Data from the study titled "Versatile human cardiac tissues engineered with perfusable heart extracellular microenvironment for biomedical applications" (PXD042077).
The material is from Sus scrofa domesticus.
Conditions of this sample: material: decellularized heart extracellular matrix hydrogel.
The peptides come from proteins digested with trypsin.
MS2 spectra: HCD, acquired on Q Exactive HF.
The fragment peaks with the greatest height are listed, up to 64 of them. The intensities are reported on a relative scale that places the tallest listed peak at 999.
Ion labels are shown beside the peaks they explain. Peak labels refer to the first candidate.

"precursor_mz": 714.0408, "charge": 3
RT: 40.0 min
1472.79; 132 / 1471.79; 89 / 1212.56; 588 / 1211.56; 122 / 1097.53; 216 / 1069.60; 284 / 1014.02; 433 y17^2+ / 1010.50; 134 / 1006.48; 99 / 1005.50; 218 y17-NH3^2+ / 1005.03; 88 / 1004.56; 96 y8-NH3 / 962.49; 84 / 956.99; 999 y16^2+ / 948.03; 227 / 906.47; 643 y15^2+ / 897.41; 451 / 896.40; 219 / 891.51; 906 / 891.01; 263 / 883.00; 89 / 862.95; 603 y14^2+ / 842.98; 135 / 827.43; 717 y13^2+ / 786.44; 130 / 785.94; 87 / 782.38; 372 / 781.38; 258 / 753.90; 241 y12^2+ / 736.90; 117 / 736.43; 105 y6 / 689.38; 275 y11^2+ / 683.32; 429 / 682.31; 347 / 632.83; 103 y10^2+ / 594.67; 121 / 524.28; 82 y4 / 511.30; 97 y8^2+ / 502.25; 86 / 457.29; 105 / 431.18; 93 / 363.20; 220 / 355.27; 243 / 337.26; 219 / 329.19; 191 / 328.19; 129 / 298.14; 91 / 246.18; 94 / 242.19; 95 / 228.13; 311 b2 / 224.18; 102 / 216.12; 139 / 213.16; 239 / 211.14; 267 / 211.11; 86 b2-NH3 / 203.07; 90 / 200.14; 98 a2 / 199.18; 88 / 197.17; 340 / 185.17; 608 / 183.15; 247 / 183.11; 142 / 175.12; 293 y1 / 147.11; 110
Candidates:
1) INTSAFELNEREIVSYVR, probability 99%
PTMs: none; Formula: C94H150N26O31; Calculated monoisotopic mass: 2139.0960 Da; Precursor mass error: +2.1 ppm; Explained intensity: 35%; Backbone bonds with an ion: 12 of 17; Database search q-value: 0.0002; Measured neutral mass: 2139.101 Da; Order not fixed by the main ion series: N9-E10, R11-E12, I13-V14, S15-V17